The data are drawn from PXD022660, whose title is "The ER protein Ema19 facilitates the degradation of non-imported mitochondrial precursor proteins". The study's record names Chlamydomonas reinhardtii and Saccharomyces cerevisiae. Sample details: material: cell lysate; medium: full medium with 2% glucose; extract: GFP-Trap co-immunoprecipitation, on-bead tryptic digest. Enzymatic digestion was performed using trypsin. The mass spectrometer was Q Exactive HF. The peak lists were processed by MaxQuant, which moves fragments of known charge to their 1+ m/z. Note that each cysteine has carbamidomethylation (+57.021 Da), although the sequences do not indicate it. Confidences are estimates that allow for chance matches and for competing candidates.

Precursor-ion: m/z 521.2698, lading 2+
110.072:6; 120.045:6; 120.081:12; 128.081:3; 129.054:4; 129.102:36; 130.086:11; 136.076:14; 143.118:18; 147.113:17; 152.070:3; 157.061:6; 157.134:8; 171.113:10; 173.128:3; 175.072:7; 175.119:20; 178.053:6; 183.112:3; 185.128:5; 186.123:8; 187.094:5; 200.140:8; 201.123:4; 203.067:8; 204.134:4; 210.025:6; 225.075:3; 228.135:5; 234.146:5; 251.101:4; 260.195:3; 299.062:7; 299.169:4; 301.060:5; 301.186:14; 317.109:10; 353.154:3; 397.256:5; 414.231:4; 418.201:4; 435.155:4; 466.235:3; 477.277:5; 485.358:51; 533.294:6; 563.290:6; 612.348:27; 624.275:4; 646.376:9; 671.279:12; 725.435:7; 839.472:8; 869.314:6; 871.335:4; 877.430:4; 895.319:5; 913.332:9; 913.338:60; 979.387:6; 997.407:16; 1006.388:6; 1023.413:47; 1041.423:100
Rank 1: SDNLSQHIK (50%) or SDNLSQHLK (50%)
Neutral mass: 1040.525 Da
Peak identities, assuming the first:
129.10 y1-H2O
612.35 y5
147.11 y1
130.09 y1-NH3
317.11 b3
839.47 y7
203.07 b2
175.07 a2
725.44 y6
110.07 imm(H)
397.26 y3
877.43 b8-H2O
260.20 y2